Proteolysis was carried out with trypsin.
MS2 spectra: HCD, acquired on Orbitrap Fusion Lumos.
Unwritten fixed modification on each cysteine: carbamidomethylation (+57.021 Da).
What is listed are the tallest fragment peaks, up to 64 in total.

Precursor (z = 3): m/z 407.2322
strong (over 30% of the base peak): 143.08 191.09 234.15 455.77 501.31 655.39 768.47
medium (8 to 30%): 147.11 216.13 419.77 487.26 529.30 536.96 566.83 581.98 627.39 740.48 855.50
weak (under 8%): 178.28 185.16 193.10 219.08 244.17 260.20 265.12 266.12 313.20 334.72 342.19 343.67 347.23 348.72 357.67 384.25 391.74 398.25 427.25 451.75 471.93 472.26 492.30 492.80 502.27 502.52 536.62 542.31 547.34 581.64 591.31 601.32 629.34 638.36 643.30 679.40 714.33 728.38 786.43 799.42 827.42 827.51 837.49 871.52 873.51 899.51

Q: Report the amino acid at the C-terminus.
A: It is lysine (K).

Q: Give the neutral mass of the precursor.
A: Taking the proton mass 1.00728 off the m/z and then multiplying by 3 gives 1218.675 Da.

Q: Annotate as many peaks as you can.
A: {"147.11": "y1", "234.15": "y2", "347.23": "y3", "547.34": "y5", "501.31": "y9²⁺", "566.83": "y10²⁺", "219.08": "b2", "216.13": "y2-H2O", "492.30": "y9-H2O²⁺", "492.80": "y9-NH3²⁺", "191.09": "a2", "342.19": "int. GQR", "398.25": "int. QRL"}

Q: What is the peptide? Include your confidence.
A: SMGQRLSLISK
Confidence in the match: 0.99

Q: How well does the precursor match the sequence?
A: Calc. m/z 407.2324, error -0.5 ppm.

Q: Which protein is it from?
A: Trifunctional enzyme subunit beta, mitochondrial (HADHB, P55084, Homo sapiens), residues 191 to 201.

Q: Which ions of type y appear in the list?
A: y1, y2, y3, y5, y9 and y10.

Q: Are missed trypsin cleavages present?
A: Cleavage was missed after R5, for a total of 1.